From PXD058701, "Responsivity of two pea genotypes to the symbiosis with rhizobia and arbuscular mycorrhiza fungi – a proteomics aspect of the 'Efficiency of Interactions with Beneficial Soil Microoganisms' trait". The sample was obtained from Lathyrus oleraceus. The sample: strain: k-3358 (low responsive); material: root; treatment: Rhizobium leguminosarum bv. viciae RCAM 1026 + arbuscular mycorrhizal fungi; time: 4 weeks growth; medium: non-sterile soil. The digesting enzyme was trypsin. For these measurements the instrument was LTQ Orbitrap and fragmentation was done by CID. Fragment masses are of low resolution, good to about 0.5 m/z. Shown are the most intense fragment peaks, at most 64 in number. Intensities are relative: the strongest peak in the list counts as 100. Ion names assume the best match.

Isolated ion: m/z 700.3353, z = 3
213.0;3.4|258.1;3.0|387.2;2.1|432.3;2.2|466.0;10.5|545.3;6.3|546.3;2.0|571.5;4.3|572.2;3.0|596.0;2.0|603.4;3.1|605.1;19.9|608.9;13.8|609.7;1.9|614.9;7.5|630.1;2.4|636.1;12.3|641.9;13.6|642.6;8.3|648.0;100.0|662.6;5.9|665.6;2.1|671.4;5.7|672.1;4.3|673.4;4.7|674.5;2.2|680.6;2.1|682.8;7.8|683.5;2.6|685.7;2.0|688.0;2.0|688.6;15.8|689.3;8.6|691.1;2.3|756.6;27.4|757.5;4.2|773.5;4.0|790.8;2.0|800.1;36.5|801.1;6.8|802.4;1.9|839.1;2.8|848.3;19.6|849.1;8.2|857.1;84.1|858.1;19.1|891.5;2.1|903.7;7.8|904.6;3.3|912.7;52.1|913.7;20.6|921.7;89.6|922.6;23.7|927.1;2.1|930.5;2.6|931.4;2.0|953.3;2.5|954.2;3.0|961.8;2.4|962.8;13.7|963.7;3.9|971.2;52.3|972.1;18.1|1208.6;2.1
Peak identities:
432.3 y3
545.3 y4
673.4 y5
802.4 y6
930.5 y7
466.0 y7²⁺
1208.6 y9
605.1 y9²⁺
662.6 y10²⁺
756.6 y12²⁺
800.1 y13²⁺
857.1 y14²⁺
921.7 y15²⁺
971.2 y16²⁺
648.0 y16³⁺
258.1 b3
387.2 b4
689.3 b7
891.5 b9
642.6 b17³⁺
848.3 y14-H2O²⁺ or y14-NH3²⁺
962.8 b17²⁺ or y16-NH3²⁺
546.3 y4 isotope
674.5 y5 isotope
931.4 y7 isotope
Candidate: SAVENSTSDYDKEKLQER - 99%
Monoisotopic mass: 2097.9815 Da; Precursor mass error: +1.2 ppm; Explained intensity: 63%; Organism: Pisum sativum; Neutral mass: 2097.984 Da